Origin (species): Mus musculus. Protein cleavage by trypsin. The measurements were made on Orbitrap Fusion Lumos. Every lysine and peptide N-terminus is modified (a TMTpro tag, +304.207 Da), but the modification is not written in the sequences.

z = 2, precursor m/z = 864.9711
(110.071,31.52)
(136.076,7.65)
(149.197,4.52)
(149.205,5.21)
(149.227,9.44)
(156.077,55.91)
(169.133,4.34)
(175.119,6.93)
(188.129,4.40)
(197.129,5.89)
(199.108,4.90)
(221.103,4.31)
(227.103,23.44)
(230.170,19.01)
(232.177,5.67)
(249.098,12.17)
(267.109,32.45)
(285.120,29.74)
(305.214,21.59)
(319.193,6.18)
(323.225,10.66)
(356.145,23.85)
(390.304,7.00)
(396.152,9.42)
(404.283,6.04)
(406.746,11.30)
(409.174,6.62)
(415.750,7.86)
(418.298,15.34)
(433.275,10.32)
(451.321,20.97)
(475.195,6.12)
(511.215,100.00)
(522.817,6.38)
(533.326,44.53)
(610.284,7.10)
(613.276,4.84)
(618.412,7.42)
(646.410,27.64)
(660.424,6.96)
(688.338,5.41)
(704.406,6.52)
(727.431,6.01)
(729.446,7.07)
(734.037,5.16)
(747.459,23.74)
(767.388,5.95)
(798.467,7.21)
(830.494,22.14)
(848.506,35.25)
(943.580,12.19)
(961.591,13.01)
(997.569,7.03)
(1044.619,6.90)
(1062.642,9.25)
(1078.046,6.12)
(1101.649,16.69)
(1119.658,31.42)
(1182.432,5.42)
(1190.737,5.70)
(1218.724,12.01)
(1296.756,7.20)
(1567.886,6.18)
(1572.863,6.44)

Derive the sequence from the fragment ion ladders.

The neutral mass of the precursor (m/z 864.9711, 2+) is 1727.928 Da.

For the y series, read from the C-terminus and start from water plus a proton (19.018):
y1 156.077: +137.059 = H
y2 285.120: +129.043 = E
y4 511.215: +226.095 = maybe E + P; order not shown
y5 610.284: +99.069 = V
Beyond the last y ion, up to the whole peptide (MH+): 1118.65 = a stretch of undetermined residues

Stepping through the b ions from the N-terminus, beginning from a proton (1.007):
b1 418.298: +417.291 = L/I with the terminal +304.21
b2 533.326: +115.028 = D
b3 646.410: +113.084 = L/I
b4 747.459: +101.049 = T
b5 848.506: +101.047 = T
b6 961.591: +113.085 = L/I
b7 1062.642: +101.051 = T
b8 1119.658: +57.016 = G
b9 1218.724: +99.066 = V

Reading, N- to C-terminus: LDLTTLTGV<gap 226.095>EH (unresolved stretches are given as masses). Leu and Ile weigh the same, so both are written L.

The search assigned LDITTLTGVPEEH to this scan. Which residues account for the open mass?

The gap of 226.095 is PE, calculated 226.095.
Peptide mass: 1727.927 Da (calculated).

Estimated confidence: confident, 99%
Peak annotations: 511.215: y4 | 156.077: y1 | 533.326: b2 | 848.506: b5 | 267.109: y2-H2O | 110.071: imm(H) | 1119.658: b8 | 285.120: y2 | 646.410: b3 | 356.145: int(PEE) | 747.459: b4 | 227.103: int(PE) | 830.494: b5-H2O | 305.214: intact tag | 1101.649: b8-H2O | 418.298: b1 | 961.591: b6 | 943.580: b6-H2O | 1218.724: b9 | 396.152: y3-H2O | 1062.642: b7 | 618.412: a3 | 610.284: y5 | 729.446: b4-H2O | 390.304: a1 | 1044.619: b7-H2O | 197.129: int(VP) | 1190.737: a9 | 199.108: int(PE-CO) | 169.133: int(VP-CO)